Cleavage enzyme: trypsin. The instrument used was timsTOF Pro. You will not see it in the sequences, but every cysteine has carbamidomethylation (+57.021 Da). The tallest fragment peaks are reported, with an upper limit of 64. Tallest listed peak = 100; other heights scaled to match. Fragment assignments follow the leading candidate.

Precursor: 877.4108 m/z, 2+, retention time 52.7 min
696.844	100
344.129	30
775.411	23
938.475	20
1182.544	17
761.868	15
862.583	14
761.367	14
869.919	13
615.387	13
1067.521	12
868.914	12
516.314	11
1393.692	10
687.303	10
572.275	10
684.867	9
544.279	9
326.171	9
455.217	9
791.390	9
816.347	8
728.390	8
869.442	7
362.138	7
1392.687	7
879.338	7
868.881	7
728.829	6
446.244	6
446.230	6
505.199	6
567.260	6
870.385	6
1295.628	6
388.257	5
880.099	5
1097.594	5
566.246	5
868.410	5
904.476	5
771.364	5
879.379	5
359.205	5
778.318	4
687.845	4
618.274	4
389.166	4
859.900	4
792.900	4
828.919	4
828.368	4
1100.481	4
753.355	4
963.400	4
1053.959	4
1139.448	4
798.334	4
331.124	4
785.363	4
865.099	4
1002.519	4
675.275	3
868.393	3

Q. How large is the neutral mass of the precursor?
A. A neutral mass of 1752.807 Da follows from (m/z − 1.00728) × 2.

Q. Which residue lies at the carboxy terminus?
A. Lysine (K)

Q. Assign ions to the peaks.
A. 696.844 (y11++), 344.129 (b3-H2O), 775.411 (y6), 938.475 (y7), 1182.544 (y9), 761.868 (y12++ isotope), 761.367 (y12++), 615.387 (y5), 1067.521 (y8), 516.314 (y4), 1393.692 (y11 isotope), 687.303 (b6), 572.275 (b5), 544.279 (a5), 326.171 (PID internal), 455.217 (EPID internal), 816.347 (b7), 362.138 (b3), 1392.687 (y11), 1295.628 (y10), 388.257 (y3), 868.410 (p-H2O++), 687.845 (y11-H2O++), 618.274 (PIDEY internal), 1139.448 (b9), 798.334 (b7-H2O)

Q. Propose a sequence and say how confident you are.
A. MTEPIDEYCVQQLK
Match probability: 0.99

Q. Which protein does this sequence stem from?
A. Hsp82 (B3G402), residues 515 to 528; it is shared, with other genes numbering 9.

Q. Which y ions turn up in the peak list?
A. y3, y4, y5, y6, y7, y8, y9, y10, y11 and y12.

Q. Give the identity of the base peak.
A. For m/z 696.844, the assignment is y11++: the last 11 residues (PIDEYCVQQLK), charge 2+.

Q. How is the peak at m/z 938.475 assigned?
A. m/z 938.475 is assigned as y7, that is, the last 7 residues (YCVQQLK), charge 1+.